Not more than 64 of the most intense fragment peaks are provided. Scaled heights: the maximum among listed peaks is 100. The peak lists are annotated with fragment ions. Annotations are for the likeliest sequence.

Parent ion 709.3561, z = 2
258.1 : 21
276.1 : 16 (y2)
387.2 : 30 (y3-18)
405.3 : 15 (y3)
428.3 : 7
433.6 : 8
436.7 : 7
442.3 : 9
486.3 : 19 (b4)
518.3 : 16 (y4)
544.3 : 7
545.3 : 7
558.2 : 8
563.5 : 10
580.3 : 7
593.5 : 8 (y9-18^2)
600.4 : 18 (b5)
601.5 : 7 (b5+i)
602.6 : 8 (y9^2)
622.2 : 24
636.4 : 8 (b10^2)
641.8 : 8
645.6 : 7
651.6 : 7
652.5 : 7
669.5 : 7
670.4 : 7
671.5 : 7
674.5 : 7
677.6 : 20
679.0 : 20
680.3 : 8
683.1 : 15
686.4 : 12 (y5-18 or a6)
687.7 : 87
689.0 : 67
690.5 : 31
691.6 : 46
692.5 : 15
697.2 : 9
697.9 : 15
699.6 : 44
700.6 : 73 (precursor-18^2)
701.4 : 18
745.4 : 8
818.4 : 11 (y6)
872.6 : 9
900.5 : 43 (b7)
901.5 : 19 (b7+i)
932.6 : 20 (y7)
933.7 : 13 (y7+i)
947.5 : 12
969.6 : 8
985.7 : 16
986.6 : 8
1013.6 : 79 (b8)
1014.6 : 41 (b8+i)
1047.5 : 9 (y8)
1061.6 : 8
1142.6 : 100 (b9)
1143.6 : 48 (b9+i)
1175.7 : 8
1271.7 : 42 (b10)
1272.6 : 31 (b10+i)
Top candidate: TLRDNNWIEEK
Conf.: 0.99
Not ruled out: -
Modifications: none
Elemental formula: C61H96N18O21
Calculated mass: 1416.6997 Da
Intensity explained: 52%
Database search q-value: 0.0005
Neutral mass: 1416.698 Da
Residues whose order the peaks leave open: T1-L2, N6-W7

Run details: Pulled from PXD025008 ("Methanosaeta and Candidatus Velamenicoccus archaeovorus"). Recorded for this sample: run type: fraction series; organism: Methanosaeta and Candidatus Velamenicoccus archaeovorus (enrichment culture); material: cells; medium: methanogenic medium with limonene as carbon source; fraction: gel slice 10. Protease for the digest: trypsin. The peptide ions were fragmented by CID; the mass spectrometer was LTQ Orbitrap Velos. Expect fragment mass errors of up to 0.5 m/z.